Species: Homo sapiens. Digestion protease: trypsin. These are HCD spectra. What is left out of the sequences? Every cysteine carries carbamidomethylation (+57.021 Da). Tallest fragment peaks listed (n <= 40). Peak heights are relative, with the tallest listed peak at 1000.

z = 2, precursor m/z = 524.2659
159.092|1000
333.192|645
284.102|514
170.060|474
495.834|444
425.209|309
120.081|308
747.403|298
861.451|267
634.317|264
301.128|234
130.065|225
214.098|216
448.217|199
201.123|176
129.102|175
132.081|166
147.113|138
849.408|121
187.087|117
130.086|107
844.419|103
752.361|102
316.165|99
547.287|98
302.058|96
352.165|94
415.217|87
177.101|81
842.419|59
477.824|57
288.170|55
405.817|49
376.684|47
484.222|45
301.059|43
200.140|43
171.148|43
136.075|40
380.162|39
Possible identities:
  WNLSVDWK: 0.99
Modifications: none
Formula: C50H70N12O13
Monoisotopic mass: 1046.5185 Da
Backbone bonds with an ion: 7 of 7
Taxon: Homo sapiens
Measured neutral mass: 1046.517 Da
Residues the ladder does not order: none
Matched peaks:
129.102 → y1-H2O
130.086 → y1-NH3
147.113 → y1
159.092 → immonium W
201.123 → LS internal
284.102 → b2-NH3
301.128 → b2
316.165 → y2-NH3
333.192 → y2
415.217 → LSVD internal
448.217 → y3
484.222 → b4-NH3
547.287 → y4
634.317 → y5
747.403 → y6
844.419 → y7-NH3
861.451 → y7